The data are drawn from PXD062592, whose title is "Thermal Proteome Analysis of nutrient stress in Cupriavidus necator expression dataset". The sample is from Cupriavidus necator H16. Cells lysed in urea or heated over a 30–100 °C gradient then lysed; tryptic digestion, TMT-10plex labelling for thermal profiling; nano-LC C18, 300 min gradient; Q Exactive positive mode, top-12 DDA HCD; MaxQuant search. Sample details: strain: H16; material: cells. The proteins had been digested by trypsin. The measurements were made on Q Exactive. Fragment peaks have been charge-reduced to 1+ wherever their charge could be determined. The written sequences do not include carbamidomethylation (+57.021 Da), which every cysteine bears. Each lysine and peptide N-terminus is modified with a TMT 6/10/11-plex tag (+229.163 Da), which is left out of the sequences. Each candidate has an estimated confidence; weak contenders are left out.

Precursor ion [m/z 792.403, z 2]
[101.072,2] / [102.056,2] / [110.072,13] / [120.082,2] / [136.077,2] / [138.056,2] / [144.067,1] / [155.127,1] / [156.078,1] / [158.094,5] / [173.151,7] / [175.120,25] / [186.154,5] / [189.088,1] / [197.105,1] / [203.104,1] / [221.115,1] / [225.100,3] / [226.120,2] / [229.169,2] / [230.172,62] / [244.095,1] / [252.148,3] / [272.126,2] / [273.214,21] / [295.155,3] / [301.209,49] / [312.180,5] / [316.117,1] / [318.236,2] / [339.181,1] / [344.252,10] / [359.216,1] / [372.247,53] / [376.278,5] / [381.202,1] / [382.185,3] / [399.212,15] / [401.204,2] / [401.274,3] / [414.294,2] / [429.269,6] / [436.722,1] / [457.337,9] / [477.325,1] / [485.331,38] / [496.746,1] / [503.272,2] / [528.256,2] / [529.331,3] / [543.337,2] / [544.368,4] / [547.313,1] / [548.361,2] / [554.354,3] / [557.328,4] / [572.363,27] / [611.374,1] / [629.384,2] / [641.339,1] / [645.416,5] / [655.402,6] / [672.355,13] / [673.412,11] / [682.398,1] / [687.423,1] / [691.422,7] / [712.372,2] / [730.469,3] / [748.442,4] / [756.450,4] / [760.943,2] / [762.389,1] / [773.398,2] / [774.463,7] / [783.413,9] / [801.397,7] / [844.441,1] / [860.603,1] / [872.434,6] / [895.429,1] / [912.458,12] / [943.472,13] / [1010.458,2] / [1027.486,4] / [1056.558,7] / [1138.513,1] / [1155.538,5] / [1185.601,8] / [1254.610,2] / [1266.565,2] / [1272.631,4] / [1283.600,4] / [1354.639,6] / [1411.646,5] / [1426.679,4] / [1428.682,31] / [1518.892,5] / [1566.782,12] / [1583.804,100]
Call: AQQDEAALESHR, probability 0.99
PTMs: only the fixed ones
Calculated mass: 1582.7902 Da
From protein: Beta-ketothiolase BktB (bktB, Q0KBP1)
Location: 174-185
Observed mass: 1582.791 Da
Assigned peaks: precursor at 1583.804 | cleaved tag at 230.172 | b1 at 301.209 | y1 at 175.120 | a1 at 273.214 | y3 at 399.212 | immonium H at 110.072 | b4 at 672.355 | b7 at 943.472 | y8 at 912.458 | y7 at 783.413 | b9 at 1185.601 | b5 at 801.397 | b8 at 1056.558 | b2 at 429.269 | b6 at 872.434 | y1-NH3 at 158.094 | y2 at 312.180 | y10 at 1155.538 | y9 at 1027.486 | b10 at 1272.631 | y11 at 1283.600 | b3 at 557.328 | y2-NH3 at 295.155 | y3-NH3 at 382.185 | a2 at 401.274 | a3 at 529.331 | b10-H2O at 1254.610 | y6 at 712.372 | int. ALES at 401.204 | y4 at 528.256 | y9-NH3 at 1010.458 | immonium Q at 101.072 | y11-NH3 at 1266.565 | int. EAA at 272.126 | immonium E at 102.056 | a5 at 773.398 | a6 at 844.441 | y3-H2O at 381.202 | y8-NH3 at 895.429 | y5 at 641.339 | y10-NH3 at 1138.513 | int. DEA at 316.117